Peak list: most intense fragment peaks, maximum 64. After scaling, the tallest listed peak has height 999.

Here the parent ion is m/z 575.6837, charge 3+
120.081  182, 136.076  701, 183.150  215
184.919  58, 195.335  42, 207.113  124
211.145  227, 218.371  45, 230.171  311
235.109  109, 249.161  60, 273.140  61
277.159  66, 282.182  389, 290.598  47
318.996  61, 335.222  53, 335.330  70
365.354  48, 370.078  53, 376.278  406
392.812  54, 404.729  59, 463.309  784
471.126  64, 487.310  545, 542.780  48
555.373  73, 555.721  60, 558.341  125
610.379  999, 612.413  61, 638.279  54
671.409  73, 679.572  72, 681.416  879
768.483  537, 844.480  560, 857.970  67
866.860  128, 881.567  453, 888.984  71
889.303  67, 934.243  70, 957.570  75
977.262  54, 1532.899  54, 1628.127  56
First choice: EK[TMT6plex]PLALYAFSK[TMT6plex] (confidence 98%)
Chemical formula: C77[13C]8H135N15[15N]2O20; Calculated monoisotopic mass: 1724.0278 Da; Error: +0.8 ppm; Matched intensity: 80%; Cleavages seen: 7 of 10; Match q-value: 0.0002; Source protein: Aldehyde dehydrogenase family 3 member B1 (Aldh3b1, Q80VQ0); Position in protein: 359-369; Protein's organism: Mus musculus; Residues the ladder does not order: E1-K2, P3-A5
Peak labels: y1 = 376.278 | y2 = 463.309 | y3 = 610.379 | y4 = 681.416 | y5 = 844.480 | y6 = 957.570 | b2 = 487.310 | b5 = 768.483 | b6 = 881.567 | b8(2+) = 558.341 | int PL-28 = 183.150 | int YA-28 = 207.113 | int PL = 211.145 | int YA = 235.109 | int PLA = 282.182 | Imm-F = 120.081 | Imm-Y = 136.076 | cleaved tag = 230.171

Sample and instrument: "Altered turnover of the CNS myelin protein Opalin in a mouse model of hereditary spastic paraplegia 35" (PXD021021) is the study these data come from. organism=Mus musculus. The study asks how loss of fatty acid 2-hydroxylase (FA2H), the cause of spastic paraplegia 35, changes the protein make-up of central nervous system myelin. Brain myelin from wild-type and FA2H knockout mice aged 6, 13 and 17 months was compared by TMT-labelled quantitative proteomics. Sample conditions: material: brain myelin; mixed conditions: wild type and FA2H knockout at 6, 13 and 17 months. Cleavage enzyme: trypsin. Spectra were acquired on LTQ Orbitrap Velos. Peaks come from MaxQuant's processed lists, in which most multiply charged fragments are given as 1+.